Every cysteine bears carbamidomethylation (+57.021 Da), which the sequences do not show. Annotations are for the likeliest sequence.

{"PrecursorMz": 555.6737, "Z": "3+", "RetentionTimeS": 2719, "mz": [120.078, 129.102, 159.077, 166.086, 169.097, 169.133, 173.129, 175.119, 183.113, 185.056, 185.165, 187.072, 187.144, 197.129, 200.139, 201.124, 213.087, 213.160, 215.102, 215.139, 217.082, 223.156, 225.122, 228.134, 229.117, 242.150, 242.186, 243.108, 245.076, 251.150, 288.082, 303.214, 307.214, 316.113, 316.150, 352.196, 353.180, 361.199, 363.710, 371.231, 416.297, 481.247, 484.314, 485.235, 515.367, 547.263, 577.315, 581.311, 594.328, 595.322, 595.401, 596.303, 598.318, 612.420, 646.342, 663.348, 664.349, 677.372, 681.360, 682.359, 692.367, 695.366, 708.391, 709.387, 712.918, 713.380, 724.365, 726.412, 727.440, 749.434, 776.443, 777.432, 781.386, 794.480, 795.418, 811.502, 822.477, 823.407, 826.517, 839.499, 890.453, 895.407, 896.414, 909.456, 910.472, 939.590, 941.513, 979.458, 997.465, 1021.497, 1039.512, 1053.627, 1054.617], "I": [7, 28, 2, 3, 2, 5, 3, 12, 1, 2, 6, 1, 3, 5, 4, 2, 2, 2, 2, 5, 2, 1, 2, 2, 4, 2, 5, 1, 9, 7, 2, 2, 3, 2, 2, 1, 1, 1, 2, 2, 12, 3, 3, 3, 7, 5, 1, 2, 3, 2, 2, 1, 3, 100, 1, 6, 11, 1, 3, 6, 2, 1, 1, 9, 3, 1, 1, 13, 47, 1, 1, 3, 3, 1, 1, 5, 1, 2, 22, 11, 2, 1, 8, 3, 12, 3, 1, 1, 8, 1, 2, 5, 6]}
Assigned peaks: y5+ (612.420), y6+ (727.440), y7+ (826.517), b6+ (726.412), y3+ (416.297), y1+ (175.119), b7+ (839.499), b6-NH3+ (709.387), y4+ (515.367), IV-CO internal (185.165), b2+ (242.186), a7+ (811.502), PV-CO internal (169.133), PV internal (197.129), y3-NH3++ (200.139), ELQN internal (485.235), y8+ (939.590), b4+ (484.314), IV internal (213.160), y5-NH3+ (595.401), NI internal (228.134), VD internal (215.102), b3+ (371.231), y2+ (303.214), LQ internal (242.150), DP internal (213.087), b6++ (363.710), b7-NH3+ (822.477), QN internal (243.108)
Call: LKELQNIVDPVLKR [confident, 99%]
Modified residues: none; Precursor mass error: +0.5 ppm; Matched intensity: 57%; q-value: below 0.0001; Source protein: Uncharacterized protein (SMACR_08187, A0A8S8ZLK3); Position in protein: 748-761; Protein's organism: Sordaria macrospora; Stretches of unproven order: L1-K2, Q5-N6

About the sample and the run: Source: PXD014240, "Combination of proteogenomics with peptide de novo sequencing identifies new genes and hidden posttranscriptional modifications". Sample source (organism): Sordaria macrospora. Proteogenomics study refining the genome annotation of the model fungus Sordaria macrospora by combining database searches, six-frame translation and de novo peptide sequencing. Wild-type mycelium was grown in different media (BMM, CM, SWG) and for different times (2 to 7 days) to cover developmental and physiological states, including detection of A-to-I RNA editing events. Sample details: strain: R19027 (wild type); genotype: wild type; genome: PRJNA391581; material: mycelium; time: 7 days; medium: BMM liquid medium; method: trypsin digestion, pH 8. Protease for the digest: trypsin.